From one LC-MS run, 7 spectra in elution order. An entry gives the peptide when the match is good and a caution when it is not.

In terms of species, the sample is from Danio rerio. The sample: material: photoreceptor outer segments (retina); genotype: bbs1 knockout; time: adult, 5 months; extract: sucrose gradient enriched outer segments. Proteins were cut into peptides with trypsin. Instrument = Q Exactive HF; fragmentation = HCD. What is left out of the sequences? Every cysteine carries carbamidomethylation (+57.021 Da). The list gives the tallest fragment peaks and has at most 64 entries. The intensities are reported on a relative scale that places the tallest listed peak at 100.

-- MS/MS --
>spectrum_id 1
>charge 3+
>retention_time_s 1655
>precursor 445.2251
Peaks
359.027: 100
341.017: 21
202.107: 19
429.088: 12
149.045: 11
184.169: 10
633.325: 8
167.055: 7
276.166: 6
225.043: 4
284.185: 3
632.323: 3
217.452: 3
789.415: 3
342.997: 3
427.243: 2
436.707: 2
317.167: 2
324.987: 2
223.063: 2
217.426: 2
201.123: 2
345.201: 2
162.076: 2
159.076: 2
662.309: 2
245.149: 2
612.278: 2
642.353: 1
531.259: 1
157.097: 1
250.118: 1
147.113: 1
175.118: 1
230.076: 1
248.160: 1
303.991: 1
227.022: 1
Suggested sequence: SALSHTM(ox)VVDTR as its M+1 isotope (45%)
Neutral mass: 1332.653 Da (M+1 peak)
Peak identities: 159.076 (b2), 175.118 (y1), 276.166 (y2), 531.259 (y9++)

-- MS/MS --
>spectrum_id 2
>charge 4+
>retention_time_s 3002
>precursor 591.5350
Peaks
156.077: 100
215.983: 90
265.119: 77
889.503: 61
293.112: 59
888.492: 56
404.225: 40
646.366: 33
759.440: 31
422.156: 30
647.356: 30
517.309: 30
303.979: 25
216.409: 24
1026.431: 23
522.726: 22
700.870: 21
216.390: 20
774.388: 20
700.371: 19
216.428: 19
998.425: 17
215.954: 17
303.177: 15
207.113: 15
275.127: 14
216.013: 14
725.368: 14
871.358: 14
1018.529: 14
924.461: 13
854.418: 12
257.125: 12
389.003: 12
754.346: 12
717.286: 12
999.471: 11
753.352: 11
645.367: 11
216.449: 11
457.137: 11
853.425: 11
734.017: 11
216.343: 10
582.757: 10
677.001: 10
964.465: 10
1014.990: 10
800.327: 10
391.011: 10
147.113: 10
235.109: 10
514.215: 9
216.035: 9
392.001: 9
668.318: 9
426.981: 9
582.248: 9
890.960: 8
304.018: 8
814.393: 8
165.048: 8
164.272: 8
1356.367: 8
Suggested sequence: no reliable match
Neutral mass: 2362.111 Da

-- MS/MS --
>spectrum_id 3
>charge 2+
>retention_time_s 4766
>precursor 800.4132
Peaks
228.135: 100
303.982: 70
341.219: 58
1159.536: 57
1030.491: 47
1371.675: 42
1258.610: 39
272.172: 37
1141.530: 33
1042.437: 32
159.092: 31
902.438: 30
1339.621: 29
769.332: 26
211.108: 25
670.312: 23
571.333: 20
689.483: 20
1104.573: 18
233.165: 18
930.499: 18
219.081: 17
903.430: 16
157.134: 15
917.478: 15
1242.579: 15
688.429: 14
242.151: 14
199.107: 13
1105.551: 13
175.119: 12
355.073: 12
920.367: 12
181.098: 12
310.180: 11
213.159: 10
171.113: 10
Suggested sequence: VQLVEGASEDWIPR as its M+1 isotope (99%)
Bond coverage: 8 of 13
From protein: Catechol O-methyltransferase B (comtb, A4IG53)
Neutral mass: 1598.812 Da (M+1 peak)
Stretches of unproven order: V1-Q2, G6-A7, S8-D10, W11-I12
Peak identities: 159.092 (imm(W)), 175.119 (y1), 211.108 (b2-NH3), 213.159 (internal LV), 228.135 (b2), 242.151 (internal QL), 272.172 (y2), 341.219 (b3), 571.333 (y4), 902.438 (y7), 1030.491 (y9), 1141.530 (y10-H2O), 1159.536 (y10), 1258.610 (y11)

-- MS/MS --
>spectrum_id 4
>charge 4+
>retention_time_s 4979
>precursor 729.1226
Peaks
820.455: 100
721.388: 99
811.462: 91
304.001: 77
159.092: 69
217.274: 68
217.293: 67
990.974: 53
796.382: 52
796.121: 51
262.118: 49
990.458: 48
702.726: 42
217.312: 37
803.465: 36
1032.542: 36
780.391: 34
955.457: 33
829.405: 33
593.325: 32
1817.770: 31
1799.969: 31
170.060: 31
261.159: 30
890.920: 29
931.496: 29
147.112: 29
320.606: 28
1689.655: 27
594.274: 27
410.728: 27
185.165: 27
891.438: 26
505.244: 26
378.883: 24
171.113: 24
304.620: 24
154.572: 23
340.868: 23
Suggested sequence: LFLNEDDKPHNPM(ox)VNAGAIVCTSLLK as its M+1 isotope (60%)
Neutral mass: 2912.461 Da (M+1 peak)
Peak identities: 147.112 (y1), 261.159 (b2), 410.728 (y7++), 594.274 (b15+++), 721.388 (y6), 820.455 (y7), 890.920 (b15++), 990.458 (b18++)

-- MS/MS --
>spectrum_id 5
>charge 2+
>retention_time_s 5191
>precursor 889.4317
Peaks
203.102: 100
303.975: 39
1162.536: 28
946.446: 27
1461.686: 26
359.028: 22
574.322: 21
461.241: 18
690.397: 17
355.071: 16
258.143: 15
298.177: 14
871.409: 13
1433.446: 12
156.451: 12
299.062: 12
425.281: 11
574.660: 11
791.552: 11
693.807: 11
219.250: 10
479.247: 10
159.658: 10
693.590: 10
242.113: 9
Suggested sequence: SPIYLGGEESEIEGISP as its M+1 isotope (90%)
Bond coverage: 7 of 16
From protein: Solute carrier family 7 member 3a (slc7a3a, F1R9X0)
Neutral mass: 1776.849 Da (M+1 peak)
Stretches of unproven order: S1-I3, G6-E9, S10-E11, I12-G14, S16-P17
Peak identities: 203.102 (y2), 258.143 (internal GIS), 298.177 (b3), 461.241 (b4), 574.322 (b5), 946.446 (b9), 1162.536 (b11), 1461.686 (b14)

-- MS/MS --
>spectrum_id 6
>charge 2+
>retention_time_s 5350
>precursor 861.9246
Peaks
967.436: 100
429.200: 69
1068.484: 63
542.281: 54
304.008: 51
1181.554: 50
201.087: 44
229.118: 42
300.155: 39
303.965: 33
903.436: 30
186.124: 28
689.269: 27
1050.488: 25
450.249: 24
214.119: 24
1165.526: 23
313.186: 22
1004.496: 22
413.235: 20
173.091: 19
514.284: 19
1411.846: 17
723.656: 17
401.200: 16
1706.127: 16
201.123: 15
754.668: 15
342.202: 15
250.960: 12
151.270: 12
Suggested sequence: AEVEILTPVTFHGM(ox)Y (90%)
Mass error: +0.7 ppm
Bond coverage: 6 of 14
From protein: Retinoid isomerohydrolase (rpe65a, Q6PBW5)
Neutral mass: 1721.835 Da
Stretches of unproven order: A1-E2, P8-Y15
Peak identities: 173.091 (a2), 201.087 (b2), 201.123 (internal VT), 229.118 (internal EV), 300.155 (b3), 342.202 (internal VEI), 429.200 (b4), 514.284 (a5), 542.281 (b5), 903.436 (y8-CH4SO), 967.436 (y8), 1050.488 (y9-H2O), 1068.484 (y9), 1181.554 (y10)

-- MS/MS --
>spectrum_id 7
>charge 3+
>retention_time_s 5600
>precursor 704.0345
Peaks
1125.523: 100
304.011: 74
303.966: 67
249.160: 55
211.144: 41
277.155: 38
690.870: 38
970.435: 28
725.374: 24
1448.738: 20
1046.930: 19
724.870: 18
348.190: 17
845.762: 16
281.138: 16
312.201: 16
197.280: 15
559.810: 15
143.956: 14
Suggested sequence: YLAALEPLLPEDELEHTR as its M+1 isotope (60%)
Neutral mass: 2109.082 Da (M+1 peak)
Peak identities: 249.160 (a2), 277.155 (b2), 348.190 (b3), 724.870 (y12++), 725.374 (y12++ isotope), 1125.523 (y9), 1448.738 (y12)